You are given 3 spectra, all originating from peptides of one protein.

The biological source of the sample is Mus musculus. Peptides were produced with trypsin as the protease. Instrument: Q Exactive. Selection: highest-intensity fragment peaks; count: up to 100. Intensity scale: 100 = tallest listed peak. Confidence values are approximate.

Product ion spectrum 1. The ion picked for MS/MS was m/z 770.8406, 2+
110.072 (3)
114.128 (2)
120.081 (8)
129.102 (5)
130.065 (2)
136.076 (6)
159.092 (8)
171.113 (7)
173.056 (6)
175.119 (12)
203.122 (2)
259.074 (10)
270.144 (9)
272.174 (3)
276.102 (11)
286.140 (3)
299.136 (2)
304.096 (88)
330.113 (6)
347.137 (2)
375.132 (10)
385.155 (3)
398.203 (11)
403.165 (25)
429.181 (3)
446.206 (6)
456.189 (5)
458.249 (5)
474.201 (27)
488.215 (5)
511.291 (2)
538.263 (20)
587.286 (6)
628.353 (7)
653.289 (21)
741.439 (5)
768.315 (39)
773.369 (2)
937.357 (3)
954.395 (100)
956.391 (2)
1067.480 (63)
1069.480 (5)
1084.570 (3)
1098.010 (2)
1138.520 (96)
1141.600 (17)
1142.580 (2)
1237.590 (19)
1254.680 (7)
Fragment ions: y1 +R at 175.12, y4 +SFE at 538.26, y5 +D at 653.29, y6 +D at 768.32, y7 +W at 954.40, y8 +L at 1067.48, y9 +A at 1138.52, y10 +V at 1237.59, b2 +DG at 173.06, b3 +M at 304.10, b4 +V at 403.17, b5 +A at 474.20, b6 +L at 587.29, b7 +W at 773.37, b4-H2O at 385.16, b5-H2O at 456.19, a3 at 276.10, a5 at 446.21, internal VA at 171.11, imm F at 120.08, imm W at 159.09
Assignment: DGMVALWDDSFER
Certainty: 99%
Close rivals: none close

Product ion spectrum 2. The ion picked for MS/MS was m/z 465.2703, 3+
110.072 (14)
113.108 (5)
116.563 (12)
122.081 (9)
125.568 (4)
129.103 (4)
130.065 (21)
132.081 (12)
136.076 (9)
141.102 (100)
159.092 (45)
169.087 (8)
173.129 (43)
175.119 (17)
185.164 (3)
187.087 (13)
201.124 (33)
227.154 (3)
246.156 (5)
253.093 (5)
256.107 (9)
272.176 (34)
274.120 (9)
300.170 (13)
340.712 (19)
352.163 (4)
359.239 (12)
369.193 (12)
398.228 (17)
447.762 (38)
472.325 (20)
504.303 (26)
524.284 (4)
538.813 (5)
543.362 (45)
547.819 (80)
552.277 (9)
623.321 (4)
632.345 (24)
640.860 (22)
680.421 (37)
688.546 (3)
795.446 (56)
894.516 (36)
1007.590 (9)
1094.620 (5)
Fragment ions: y1 +R at 175.12, y2 +A at 246.16, y3 +I at 359.24, y4 +L at 472.33, y5 +A at 543.36, y6 +H at 680.42, y6 2+ at 340.71, y7 +D at 795.45, y7 2+ at 398.23, y8 +V at 894.52, y8 2+ at 447.76, y9 +L at 1007.59, y9 2+ at 504.30, y10 +S at 1094.62, y10 2+ at 547.82, y11 2+ +W at 640.86, b2 +IW at 300.17, y10-H2O 2+ at 538.81, y11-NH3 2+ at 632.35, b3-H2O at 369.19, a2 at 272.18, internal SL-CO at 173.13, internal SL at 201.12, internal DH at 253.09, internal WS-H2O at 256.11, internal WS at 274.12, internal VDH at 352.16, imm H at 110.07, imm W at 159.09
Assignment: IWSLVDHALIAR
Certainty: 99%
Close rivals: none close

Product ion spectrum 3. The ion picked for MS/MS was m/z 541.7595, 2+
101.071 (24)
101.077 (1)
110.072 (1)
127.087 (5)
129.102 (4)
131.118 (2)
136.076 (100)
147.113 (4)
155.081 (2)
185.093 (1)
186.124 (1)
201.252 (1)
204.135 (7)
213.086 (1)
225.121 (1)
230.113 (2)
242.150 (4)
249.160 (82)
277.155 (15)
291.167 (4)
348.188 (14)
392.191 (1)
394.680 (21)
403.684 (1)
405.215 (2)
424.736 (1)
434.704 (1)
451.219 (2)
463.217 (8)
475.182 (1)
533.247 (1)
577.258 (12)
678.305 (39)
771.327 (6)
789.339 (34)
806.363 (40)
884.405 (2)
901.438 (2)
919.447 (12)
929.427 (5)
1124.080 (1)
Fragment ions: y1 +K at 147.11, y2 +G at 204.14, y3 +S at 291.17, y4 +G at 348.19, y5 +D at 463.22, y6 +N at 577.26, y7 +T at 678.31, y8 +Q at 806.36, y8 2+ at 403.68, y9 +L at 919.45, b2 +YL at 277.16, b3 +Q at 405.22, y1-H2O at 129.10, y2-H2O at 186.12, y8-NH3 at 789.34, y8-H2O 2+ at 394.68, y9-H2O at 901.44, y9-H2O 2+ at 451.22, a2 at 249.16, p-NH3 2+ at 533.25, internal QT at 230.11, internal LQ at 242.15, imm Q at 101.07, imm Y at 136.08
Assignment: YLQTNDGSGK
Certainty: 99%
Close rivals: none close

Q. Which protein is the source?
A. Echinoderm microtubule-associated protein-like 5 (Eml5, Q8BQM8).